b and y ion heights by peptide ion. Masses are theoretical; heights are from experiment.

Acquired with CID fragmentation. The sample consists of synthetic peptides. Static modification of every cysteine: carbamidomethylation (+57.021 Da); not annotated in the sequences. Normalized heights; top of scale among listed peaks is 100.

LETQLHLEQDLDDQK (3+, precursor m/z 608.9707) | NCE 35
243.134	9	b2
275.171	4	y2
344.182	2	b3
390.198	2	y3
431.201	3	y7^2+
472.240	1	b4
482.759	3	b8^2+
495.722	2	y8^2+
505.225	6	y4
546.788	2	b9^2+
552.264	3	y9^2+
585.324	2	b5
618.309	4	y5
620.794	4	y10^2+
660.843	3	b11^2+
677.336	6	y11^2+
718.357	3	b12^2+
722.383	2	b6
733.336	5	y6
741.365	6	y12^2+
775.870	7	b13^2+
791.889	100	y13^2+
835.467	1	b7
839.900	2	b14^2+
856.410	9	y14^2+
861.395	4	y7
964.510	2	b8
990.437	1	y8

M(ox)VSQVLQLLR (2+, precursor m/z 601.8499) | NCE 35
175.119	7	y1
247.111	27	b2
288.203	24	y2
334.143	11	b3
401.287	38	y3
462.202	9	b4
478.798	3	y8^2+
528.332	1	y9^2+
529.346	38	y4
561.270	45	b5
642.430	70	y5
674.354	19	b6
741.498	30	y6
802.413	19	b7
869.557	30	y7
915.497	22	b8
956.589	100	y8
1028.581	35	b9
1055.657	3	y9

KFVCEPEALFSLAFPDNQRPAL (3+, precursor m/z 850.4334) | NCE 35
300.192	7	y3
375.239	1	b3
455.741	13	y8^2+
456.293	10	y4
529.275	19	y9^2+
535.270	3	b4
537.768	1	b9^2+
564.793	3	y10^2+
584.352	5	y5
611.302	4	b10^2+
621.336	4	y11^2+
654.818	5	b11^2+
664.312	6	b5
664.852	5	y12^2+
698.394	10	y6
711.360	13	b12^2+
738.386	8	y13^2+
746.879	58	b13^2+
761.365	2	b6
794.928	4	y14^2+
813.421	15	y7
820.413	92	b14^2+
830.446	4	y15^2+
868.939	1	b15^2+
890.408	2	b7
894.968	4	y16^2+
910.474	100	y8
926.453	6	b16^2+
943.494	4	y17^2+
961.445	2	b8
983.474	7	b17^2+
1008.015	2	y18^2+
1047.504	20	b18^2+
1057.542	39	y9
1074.529	5	b9
1088.031	2	y19^2+
1125.554	85	b19^2+
1128.580	15	y10
1174.081	2	b20^2+
1209.599	11	b21^2+
1211.099	8	y21^2+
1221.597	3	b10
1241.664	2	y11
1308.629	2	b11
1328.696	2	y12
1421.713	3	b12
1492.750	4	b13
1639.819	3	b14

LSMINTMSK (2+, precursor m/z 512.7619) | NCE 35
201.123	19	b2
234.145	6	y2
332.164	11	b3
365.185	5	y3
412.704	26	y7^2+
445.248	10	b4
456.220	6	y8^2+
466.233	10	y4
559.291	3	b5
580.276	61	y5
660.339	2	b6
693.360	100	y6
791.379	2	b7
824.400	98	y7
878.411	2	b8
911.432	42	y8

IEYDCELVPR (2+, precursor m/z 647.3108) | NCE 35
243.134	20	b2
272.172	90	y2
371.240	47	y3
406.197	4	b3
484.324	10	y4
521.224	6	b4
526.247	24	y8^2+
590.769	6	y9^2+
613.367	5	y5
681.255	4	b5
773.397	13	y6
810.297	8	b6
888.424	19	y7
923.382	35	b7
1022.450	100	b8
1051.488	75	y8
1119.503	2	b9
1180.530	2	y9

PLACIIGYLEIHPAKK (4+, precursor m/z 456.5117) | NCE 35
347.224	1	y6^2+
366.882	2	y9^3+
385.889	8	y10^3+
411.745	3	y7^2+
423.584	7	y11^3+
442.212	5	b4
443.298	2	y4
468.287	7	y8^2+
549.819	9	y9^2+
555.296	22	b5
578.330	100	y10^2+
580.357	2	y5
634.872	8	y11^2+
668.380	2	b6
725.401	2	b7

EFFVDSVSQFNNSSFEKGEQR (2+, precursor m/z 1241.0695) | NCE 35
424.187	2	b3
432.220	2	y3
489.242	18	y4
591.281	1	y10^2+
617.337	22	y5
638.282	3	b5
721.837	2	y12^2+
725.314	2	b6
746.379	14	y6
785.866	2	y13^2+
824.383	4	b7
829.382	13	y14^2+
878.916	5	y15^2+
893.448	17	y7
911.415	2	b8
922.432	100	y16^2+
980.480	33	y8
1029.480	8	y18^2+
1039.473	3	b9
1067.512	25	y9
1103.014	14	y19^2+
1176.548	18	y20^2+
1181.555	21	y10
1186.542	3	b10
1295.597	33	y11
1300.584	1	b11
1414.627	2	b12
1442.666	34	y12
1501.659	2	b13
1570.724	16	y13
1588.691	1	b14
1657.756	56	y14
1735.760	1	b15
1756.825	5	y15
1843.857	8	y16
1864.802	3	b16
1958.884	8	y17
1992.897	2	b17

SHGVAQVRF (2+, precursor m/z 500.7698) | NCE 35
225.098	46	b2
282.120	9	b3
322.187	5	y2
381.188	14	b4
418.230	14	b8^2+
421.256	5	y3
452.225	6	b5
457.254	20	y8^2+
549.314	8	y4
580.284	3	b6
620.352	34	y5
679.352	3	b7
719.420	12	y6
776.441	100	y7

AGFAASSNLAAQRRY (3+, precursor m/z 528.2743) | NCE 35
182.081	1	y1
276.134	9	b3
347.171	11	b4
418.208	9	b5
496.275	3	y8^2+
505.241	3	b6
539.791	14	y9^2+
583.307	58	y10^2+
618.826	100	y11^2+
654.344	43	y12^2+
701.371	2	b14^2+
727.879	8	y13^2+
756.389	4	y14^2+

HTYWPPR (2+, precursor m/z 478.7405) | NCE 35
175.119	6	y1
239.114	48	b2
272.172	3	y2
278.156	11	y4^2+
359.687	3	y5^2+
369.224	35	y3
391.685	3	b6^2+
402.177	10	b3
410.211	2	y6^2+
555.304	31	y4
588.257	16	b4
685.309	2	b5
718.367	100	y5
782.362	5	b6
819.415	47	y6

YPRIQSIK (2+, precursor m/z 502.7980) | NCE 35
147.113	8	y1
260.197	7	y2
261.123	2	b2
329.687	4	b5^2+
347.229	12	y3
373.203	14	b6^2+
417.224	8	b3
421.266	26	y7^2+
429.745	3	b7^2+
475.287	9	y4
530.309	4	b4
588.372	7	y5
658.367	26	b5
744.473	5	y6
745.399	42	b6
841.525	11	y7
858.483	100	b7

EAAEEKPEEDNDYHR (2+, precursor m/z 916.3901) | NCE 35
312.178	4	y2
401.167	2	b4
475.241	19	y3
530.209	6	b5
587.742	3	y9^2+
590.268	3	y4
651.789	9	y10^2+
658.304	3	b6
704.311	21	y5
716.310	12	y11^2+
780.832	2	y12^2+
816.350	9	y13^2+
819.338	7	y6
851.869	9	y14^2+
884.400	4	b8
948.381	7	y7
1013.442	3	b9
1077.423	3	y8
1128.469	12	b10
1174.476	100	y9
1302.571	11	y10
1357.539	11	b12
1431.614	3	y11
1657.661	5	b14

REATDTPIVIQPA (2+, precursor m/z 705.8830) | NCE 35
315.166	9	y3
386.185	4	b7^2+
428.250	6	y4
442.727	2	b8^2+
492.261	26	b9^2+
527.319	6	y5
548.803	32	b10^2+
573.263	6	b5
612.833	55	b11^2+
640.403	2	y6
661.359	28	b12^2+
674.310	25	b6
737.456	9	y7
838.503	2	y8
884.447	21	b8
983.516	47	b9
1096.600	40	b10
1224.658	100	b11

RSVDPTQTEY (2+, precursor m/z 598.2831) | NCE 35
182.081	10	y1
311.124	5	y2
343.209	5	b3
392.701	1	b7^2+
412.171	21	y3
443.225	12	b8^2+
458.236	30	b4
507.746	100	b9^2+
540.230	5	y4
555.289	3	b5
656.336	10	b6
738.330	22	y6
784.395	52	b7
853.357	5	y7
885.442	26	b8
1014.485	44	b9